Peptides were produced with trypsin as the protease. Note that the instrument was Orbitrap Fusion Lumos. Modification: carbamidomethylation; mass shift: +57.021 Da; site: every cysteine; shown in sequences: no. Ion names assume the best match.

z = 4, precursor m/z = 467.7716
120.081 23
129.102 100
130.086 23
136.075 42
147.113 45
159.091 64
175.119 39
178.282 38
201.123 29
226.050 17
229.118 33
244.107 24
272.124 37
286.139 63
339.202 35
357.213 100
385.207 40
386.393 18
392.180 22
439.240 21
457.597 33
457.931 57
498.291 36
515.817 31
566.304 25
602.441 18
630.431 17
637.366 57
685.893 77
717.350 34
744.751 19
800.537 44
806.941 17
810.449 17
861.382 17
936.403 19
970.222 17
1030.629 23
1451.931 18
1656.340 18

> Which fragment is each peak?
y1-H2O 129.10, a4 357.21, y12^2 685.89, imm(W) 159.09, b3 286.14, y11^2 637.37, y1 147.11, y7 800.54, b4 385.21, internal-DGV 272.12, b5 498.29, b2 229.12, y12^3 457.60, y9^2 515.82, a2 201.12, internal-GW 244.11, y9 1030.63, y1-NH3 130.09, y5 630.43

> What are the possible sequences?
LDGVIPGWTEGLKNIKK (very strong, 99%)

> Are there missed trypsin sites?
It contains 2, located after K13 and K16.